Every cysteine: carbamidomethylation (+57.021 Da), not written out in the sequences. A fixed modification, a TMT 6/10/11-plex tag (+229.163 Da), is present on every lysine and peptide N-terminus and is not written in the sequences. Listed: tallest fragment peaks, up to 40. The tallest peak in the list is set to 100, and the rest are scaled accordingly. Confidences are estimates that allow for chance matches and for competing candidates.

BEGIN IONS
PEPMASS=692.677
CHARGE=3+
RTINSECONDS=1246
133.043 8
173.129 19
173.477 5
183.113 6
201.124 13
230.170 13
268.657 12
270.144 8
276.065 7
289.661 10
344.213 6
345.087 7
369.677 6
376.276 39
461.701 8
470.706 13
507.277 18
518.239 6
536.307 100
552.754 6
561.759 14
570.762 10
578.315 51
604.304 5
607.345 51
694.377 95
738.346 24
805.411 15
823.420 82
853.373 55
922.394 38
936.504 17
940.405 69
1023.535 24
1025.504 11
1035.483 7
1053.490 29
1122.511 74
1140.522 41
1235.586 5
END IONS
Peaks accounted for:
y1 +K: 376.276
y2 +C: 536.307
y2^2+: 268.657
y3 +A: 607.345
y4 +S: 694.377
y5 +E: 823.420
y6 +I: 936.504
y7 +S: 1023.535
b1 +N: 344.213
b2 +Y: 507.277
b3 +A: 578.315
b4 +C: 738.346
b5 +D: 853.373
b6 +S: 940.405
b7 +L: 1053.490
b8 +S: 1140.522
y5-18: 805.411
b6-18: 922.394
b7-18: 1035.483
b8-18: 1122.511
b9-18: 1235.586
int(SL-28): 173.129
int(SL-18): 183.113
int(SL): 201.124
int(CD): 276.065
Imm-C(cam): 133.043
cleaved tag: 230.170
Sequence: NYACDSLSIESACK
Assignment confidence: 0.99
Mods: only the fixed ones | Explained intensity: 89% | Cleavages seen: 13 of 13 | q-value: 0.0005 | Protein: Uncharacterized protein (CHLRE_16g680250v5, A0A2K3CV38) | Species: Chlamydomonas reinhardtii | Order taken from the database: none

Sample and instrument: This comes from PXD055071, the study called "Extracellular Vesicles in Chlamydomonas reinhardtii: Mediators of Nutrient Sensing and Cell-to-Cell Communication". The sample is from Chlamydomonas reinhardtii. Sample details: material: extracellular vesicles from culture medium. Proteolysis was carried out with trypsin. MS instrument: Orbitrap Fusion | fragmentation: HCD.